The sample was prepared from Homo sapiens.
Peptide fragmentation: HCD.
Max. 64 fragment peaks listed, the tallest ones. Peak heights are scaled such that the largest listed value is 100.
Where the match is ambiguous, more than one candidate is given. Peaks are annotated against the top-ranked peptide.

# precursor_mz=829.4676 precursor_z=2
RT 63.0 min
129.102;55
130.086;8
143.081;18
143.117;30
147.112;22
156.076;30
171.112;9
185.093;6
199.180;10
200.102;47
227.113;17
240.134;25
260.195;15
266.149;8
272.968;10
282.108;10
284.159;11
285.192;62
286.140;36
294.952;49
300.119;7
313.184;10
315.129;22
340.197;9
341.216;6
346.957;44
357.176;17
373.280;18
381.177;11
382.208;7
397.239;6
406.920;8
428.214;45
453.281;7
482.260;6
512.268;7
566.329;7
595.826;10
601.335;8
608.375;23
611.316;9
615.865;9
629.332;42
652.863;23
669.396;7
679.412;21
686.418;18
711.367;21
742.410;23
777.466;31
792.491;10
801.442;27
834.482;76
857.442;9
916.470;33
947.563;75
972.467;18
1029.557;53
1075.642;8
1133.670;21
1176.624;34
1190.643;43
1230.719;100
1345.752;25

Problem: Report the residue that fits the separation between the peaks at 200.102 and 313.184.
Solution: The residue matching the gap of 113.082 is leucine or isoleucine (L/I), residue mass 113.084.

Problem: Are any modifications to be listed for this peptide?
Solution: Nope.

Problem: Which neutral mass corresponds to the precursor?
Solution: Mass (neutral) 1656.921 Da, computed as (m/z − 1.00728) × 2.

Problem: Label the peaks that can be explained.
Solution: 143.081 is b2 | 156.076 is y1 | 200.102 is b3 | 227.113 is y2 | 266.149 is internal-PSV-H2O | 282.108 is internal-DPS-H2O | 284.159 is internal-PSV | 285.192 is a4 | 286.140 is internal-GID | 300.119 is internal-DPS | 313.184 is b4 | 340.197 is y3 | 341.216 is internal-QVL | 357.176 is internal-AGID | 382.208 is internal-GPQV | 428.214 is b5 | 453.281 is y4 | 615.865 is y12^2 | 711.367 is b8 | 777.466 is y7 | 834.482 is y8 | 947.563 is y9 | 1133.670 is y11 | 1230.719 is y12 | 1345.752 is y13

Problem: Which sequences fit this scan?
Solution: AAGIDPSVIGPQVLLAH [very high, 99%]

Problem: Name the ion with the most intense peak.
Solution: m/z 1230.719, ion y12, the last 12 residues (PSVIGPQVLLAH), charge 1+.